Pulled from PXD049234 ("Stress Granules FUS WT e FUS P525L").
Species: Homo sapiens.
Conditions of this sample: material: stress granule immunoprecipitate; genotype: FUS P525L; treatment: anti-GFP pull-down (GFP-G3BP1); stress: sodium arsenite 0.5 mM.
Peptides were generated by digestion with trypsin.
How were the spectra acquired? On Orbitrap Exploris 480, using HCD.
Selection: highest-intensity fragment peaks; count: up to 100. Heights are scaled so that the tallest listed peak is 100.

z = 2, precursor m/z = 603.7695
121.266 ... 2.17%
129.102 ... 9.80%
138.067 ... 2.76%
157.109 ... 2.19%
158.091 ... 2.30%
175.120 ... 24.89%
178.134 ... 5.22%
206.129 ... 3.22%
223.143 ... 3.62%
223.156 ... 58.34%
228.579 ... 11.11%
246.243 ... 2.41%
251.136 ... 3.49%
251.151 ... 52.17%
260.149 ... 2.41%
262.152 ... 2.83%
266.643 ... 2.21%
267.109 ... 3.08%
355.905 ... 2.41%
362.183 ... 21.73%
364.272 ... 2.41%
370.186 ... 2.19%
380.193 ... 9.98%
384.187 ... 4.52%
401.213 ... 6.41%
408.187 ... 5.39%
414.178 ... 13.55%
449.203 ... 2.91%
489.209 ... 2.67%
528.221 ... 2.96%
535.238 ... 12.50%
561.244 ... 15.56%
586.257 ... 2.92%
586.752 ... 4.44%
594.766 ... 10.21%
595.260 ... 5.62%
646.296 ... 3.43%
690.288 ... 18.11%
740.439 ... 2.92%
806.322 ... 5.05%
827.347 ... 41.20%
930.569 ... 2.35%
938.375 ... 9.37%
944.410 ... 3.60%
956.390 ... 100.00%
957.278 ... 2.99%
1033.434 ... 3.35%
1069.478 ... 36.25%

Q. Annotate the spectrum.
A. {"956.390": "y7", "223.156": "a2", "251.151": "b2", "827.347": "y6", "1069.478": "y8", "175.120": "y1", "362.183": "b3-H2O", "690.288": "y5", "561.244": "y4", "414.178": "y6 2+", "535.238": "y8 2+", "594.766": "precursor-H2O 2+", "380.193": "b3", "938.375": "y7-H2O", "401.213": "y3", "595.260": "precursor-NH3 2+", "806.322": "b6", "384.187": "y3-NH3", "646.296": "b5", "267.109": "internal EH", "158.091": "y1-NH3", "157.109": "y1-H2O"}

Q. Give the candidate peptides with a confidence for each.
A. HLEHEC(+57.02)PER, probability 99%